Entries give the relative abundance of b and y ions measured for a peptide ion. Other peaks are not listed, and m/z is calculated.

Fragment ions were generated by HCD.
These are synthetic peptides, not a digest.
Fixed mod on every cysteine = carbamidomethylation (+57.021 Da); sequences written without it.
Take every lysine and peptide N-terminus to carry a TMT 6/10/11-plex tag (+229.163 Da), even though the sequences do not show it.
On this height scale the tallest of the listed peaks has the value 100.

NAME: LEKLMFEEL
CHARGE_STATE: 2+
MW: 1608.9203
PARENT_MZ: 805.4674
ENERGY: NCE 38
132.1019=6 y1
261.1445=3 y2
343.2543=22 b1
390.1871=1 y3
471.8231=58 b4^2+
472.2969=26 b2
537.3433=97 b5^2+
610.8775=54 b6^2+
675.3988=100 b7^2+
739.9201=63 b8^2+
829.5547=8 b3
942.6389=8 b4
1073.6793=7 b5
1138.6379=7 y7
1220.7477=2 b6
1267.6805=8 y8
1349.7903=2 b7

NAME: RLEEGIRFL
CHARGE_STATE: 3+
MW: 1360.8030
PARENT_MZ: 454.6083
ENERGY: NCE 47
132.1019=14 y1
193.6393=44 b1^2+
250.1813=5 b2^2+
279.1703=14 y2
314.7026=33 b3^2+
379.2239=44 b4^2+
386.2713=12 b1
407.7346=100 b5^2+
435.2714=26 y3
464.2767=22 b6^2+
499.3554=3 b2
548.3555=7 y4
605.3770=38 y5
628.3979=6 b3
734.4196=17 y6
757.4406=11 b4
814.4620=29 b5
863.4622=17 y7
927.5461=4 b6
976.5462=5 y8

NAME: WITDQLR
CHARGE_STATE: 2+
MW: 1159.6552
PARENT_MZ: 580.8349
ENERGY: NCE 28
175.1190=40 y1
288.2030=3 y2
416.2616=100 y3
529.3336=13 b2
531.2885=3 y4
630.3813=7 b3
632.3362=7 y5
745.4203=55 y6
873.4668=12 b5
986.5508=6 b6

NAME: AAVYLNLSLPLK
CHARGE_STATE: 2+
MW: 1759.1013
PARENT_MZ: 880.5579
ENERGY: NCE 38
301.2073=23 b1
372.2444=41 b2
376.2757=91 y1
471.3128=60 b3
489.3598=11 y2
586.4125=100 y3
634.3762=44 b4
699.4966=17 y4
747.4603=25 b5
786.5287=24 y5
861.5032=31 b6
1013.6556=13 y7
1061.6193=17 b8